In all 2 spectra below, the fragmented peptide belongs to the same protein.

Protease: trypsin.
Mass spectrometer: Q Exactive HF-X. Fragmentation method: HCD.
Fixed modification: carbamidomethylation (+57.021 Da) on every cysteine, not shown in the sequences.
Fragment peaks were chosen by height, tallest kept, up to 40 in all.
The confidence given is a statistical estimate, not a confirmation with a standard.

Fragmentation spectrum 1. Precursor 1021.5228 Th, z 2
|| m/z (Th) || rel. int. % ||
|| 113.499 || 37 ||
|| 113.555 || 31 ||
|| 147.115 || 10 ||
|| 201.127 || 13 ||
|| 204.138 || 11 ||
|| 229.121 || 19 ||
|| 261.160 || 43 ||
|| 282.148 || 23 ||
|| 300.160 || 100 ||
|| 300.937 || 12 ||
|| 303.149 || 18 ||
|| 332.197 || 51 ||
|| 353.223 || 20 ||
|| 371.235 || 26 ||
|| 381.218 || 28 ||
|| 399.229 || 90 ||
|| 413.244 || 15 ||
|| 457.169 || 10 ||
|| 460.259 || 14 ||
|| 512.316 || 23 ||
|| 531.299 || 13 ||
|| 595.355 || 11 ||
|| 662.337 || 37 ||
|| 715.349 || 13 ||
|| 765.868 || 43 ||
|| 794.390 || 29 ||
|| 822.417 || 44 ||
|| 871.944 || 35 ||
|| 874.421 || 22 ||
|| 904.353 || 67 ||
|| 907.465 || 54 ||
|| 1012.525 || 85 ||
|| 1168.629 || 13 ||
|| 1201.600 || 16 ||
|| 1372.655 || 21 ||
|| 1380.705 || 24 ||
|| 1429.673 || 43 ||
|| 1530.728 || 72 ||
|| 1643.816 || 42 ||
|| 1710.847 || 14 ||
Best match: EVAVITGGNGGGRPDMAQAGGK
Posterior probability: 99%
Assigned peaks: 147.115: y1, 201.127: a2, 204.138: y2, 229.121: b2, 261.160: y3, 282.148: b3-18, 300.160: b3, 332.197: y4, 371.235: a4, 381.218: b4-18, 399.229: b4, 460.259: y5, 512.316: b5, 531.299: y6, 595.355: b6-18, 662.337: y7, 715.349: y16^2+, 765.868: y17^2+, 822.417: y18^2+, 871.944: y19^2+, 874.421: y9, 907.465: y20^2+, 1012.525: b12, 1168.629: b13, 1201.600: y13, 1372.655: y15, 1380.705: b15, 1429.673: y16, 1530.728: y17, 1643.816: y18, 1710.847: b18

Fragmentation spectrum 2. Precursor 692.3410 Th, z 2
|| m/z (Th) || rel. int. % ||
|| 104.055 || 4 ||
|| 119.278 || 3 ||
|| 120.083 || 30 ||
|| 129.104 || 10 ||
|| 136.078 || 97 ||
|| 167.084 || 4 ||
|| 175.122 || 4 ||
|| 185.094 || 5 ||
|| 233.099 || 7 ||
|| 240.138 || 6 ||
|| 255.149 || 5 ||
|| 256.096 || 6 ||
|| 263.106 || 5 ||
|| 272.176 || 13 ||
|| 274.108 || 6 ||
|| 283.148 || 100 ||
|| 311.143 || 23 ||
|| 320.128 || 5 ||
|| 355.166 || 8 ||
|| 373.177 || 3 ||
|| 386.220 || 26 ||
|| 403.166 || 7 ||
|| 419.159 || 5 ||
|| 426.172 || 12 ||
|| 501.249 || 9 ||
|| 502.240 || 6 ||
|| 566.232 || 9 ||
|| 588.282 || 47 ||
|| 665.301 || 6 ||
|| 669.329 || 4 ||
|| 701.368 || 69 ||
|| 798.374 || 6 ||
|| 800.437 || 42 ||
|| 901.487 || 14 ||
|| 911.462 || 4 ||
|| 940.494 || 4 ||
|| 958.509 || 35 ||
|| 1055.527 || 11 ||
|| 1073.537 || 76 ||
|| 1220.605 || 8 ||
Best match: YFDGTVISDNPR
Posterior probability: 99%
Assigned peaks: 120.083: Imm-F, 136.078: Imm-Y, 175.122: y1, 255.149: y2-17, 256.096: int DGT-18, 263.106: int FD, 272.176: y2, 274.108: int DGT, 283.148: a2, 311.143: b2, 320.128: int FDG, 373.177: int DGTV, 386.220: y3, 426.172: b3, 501.249: y4, 566.232: b5-18, 588.282: y5, 665.301: b6-18, 701.368: y6, 800.437: y7, 901.487: y8, 940.494: y9-18, 958.509: y9, 1055.527: y10-18, 1073.537: y10, 1220.605: y11

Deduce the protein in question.
Alanine--tRNA ligase (alaS, A0A1D2KAI1, Brochothrix thermosphacta).

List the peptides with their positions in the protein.
YFDGTVISDNPR (51-62), EVAVITGGNGGGRPDMAQAGGK (842-863).

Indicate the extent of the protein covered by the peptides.
The coverage comes to 34 of 881 residues, or 4%.